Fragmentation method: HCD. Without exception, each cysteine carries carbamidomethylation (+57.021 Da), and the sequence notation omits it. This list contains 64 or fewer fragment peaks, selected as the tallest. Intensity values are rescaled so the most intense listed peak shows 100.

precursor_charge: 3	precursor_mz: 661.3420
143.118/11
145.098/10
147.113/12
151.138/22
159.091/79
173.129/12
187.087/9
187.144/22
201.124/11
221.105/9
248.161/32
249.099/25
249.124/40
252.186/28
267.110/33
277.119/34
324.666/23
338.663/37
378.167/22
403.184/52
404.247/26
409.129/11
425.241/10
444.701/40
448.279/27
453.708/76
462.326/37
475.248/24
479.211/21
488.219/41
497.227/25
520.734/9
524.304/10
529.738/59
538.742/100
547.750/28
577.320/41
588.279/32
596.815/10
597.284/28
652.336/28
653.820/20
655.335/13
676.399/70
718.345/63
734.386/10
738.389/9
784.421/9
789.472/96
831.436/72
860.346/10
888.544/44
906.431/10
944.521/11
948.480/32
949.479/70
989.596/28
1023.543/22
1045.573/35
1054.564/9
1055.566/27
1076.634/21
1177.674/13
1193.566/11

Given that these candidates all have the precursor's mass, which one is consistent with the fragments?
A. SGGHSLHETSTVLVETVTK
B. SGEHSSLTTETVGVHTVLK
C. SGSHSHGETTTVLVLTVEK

The answer is SGGHSLHETSTVLVETVTK, option A. Tally of matched b and y ions: 18 for A, 1 for B and 1 for C.

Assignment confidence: very strong, 99%
Interpreted peaks:
- y1, 147.11
- internal-SL-CO, 173.13
- internal-SL, 201.12
- y2, 248.16
- internal-HE-H2O, 249.10
- internal-HE, 267.11
- b7²⁺, 338.66
- b8²⁺, 403.18
- b9-H2O²⁺, 444.70
- y4, 448.28
- b9²⁺, 453.71
- b10-H2O²⁺, 488.22
- b10²⁺, 497.23
- b11-H2O²⁺, 538.74
- b11²⁺, 547.75
- y5, 577.32
- b12-H2O²⁺, 588.28
- b12²⁺, 597.28
- b13²⁺, 653.82
- prec-H2O³⁺, 655.34
- y6, 676.40
- y7, 789.47
- y8, 888.54
- y9, 989.60
- y10, 1076.63
- y11, 1177.67
- b12, 1193.57
Likely co-fragmented peptide: FETLLSQNQGGK (2+, m/z 661.34): b2 277.12, b3 378.17, y8 831.44, y9 944.52, y10 1045.57